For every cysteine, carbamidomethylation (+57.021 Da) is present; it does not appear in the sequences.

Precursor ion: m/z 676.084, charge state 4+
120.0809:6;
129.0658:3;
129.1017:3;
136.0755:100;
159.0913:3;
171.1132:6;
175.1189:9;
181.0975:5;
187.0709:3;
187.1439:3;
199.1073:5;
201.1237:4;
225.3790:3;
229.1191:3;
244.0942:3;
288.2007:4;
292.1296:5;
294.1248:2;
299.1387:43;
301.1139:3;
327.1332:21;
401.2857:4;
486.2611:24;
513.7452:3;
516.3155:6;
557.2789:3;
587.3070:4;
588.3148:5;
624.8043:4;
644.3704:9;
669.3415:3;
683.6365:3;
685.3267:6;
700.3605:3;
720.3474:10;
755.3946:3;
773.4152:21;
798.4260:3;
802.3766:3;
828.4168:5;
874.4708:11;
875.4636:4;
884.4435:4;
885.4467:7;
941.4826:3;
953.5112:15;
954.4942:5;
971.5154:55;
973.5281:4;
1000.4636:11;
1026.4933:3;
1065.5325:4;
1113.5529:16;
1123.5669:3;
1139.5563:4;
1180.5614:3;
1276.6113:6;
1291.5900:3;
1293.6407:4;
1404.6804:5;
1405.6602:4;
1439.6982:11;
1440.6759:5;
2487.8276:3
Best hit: YYLDSLDRIGAGDYQPTEQDILR
Estimated confidence: 99%
Modifications: none
Molecular formula: C119H181N31O41
Theoretical neutral mass: 2700.3031 Da
Bond coverage: 12 of 22
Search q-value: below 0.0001
Protein: Guanine nucleotide-binding protein G(o) subunit alpha (Gnao1, P18872)
Protein positions: 155-177
Species: Mus musculus
Precursor neutral mass: 2700.307 Da
Explained peaks: 175.12 is y(1)+, 288.20 is y(2)+, 401.29 is y(3)+, 516.32 is y(4)+, 644.37 is y(5)+, 773.42 is y(6)+, 874.47 is y(7)+, 971.52 is y(8)+, 486.26 is y(8)++, 327.13 is b(2)+, 1026.49 is b(8)+, 513.75 is b(8)++, 1139.56 is b(9)+, 1439.70 is b(13)+, 720.35 is b(13)++, 755.39 is y(6)-H2O+, 953.51 is y(8)-H2O+, 954.49 is y(8)-NH3+, 1065.53 is y(19)-NH3++, 299.14 is a(2)+, 129.07 is GA internal, 171.11 is IG internal, 181.10 is PT-H2O internal, 199.11 is PT internal, 201.12 is SL internal, 229.12 is LD internal, 244.09 is QD internal, 292.13 is YQ internal, 301.11 is GAGD internal, 136.08 is Imm-Y

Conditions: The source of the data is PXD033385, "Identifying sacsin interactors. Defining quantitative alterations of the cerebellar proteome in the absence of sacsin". The study covers Homo sapiens and Mus musculus. Sample conditions: strain: C57BL/6; material: cerebellum; genotype: wild type; extract: whole tissue lysate (8 M urea); method: Orbitrap Exploris 480. The sample was digested using trypsin. Fragmentation technique: HCD.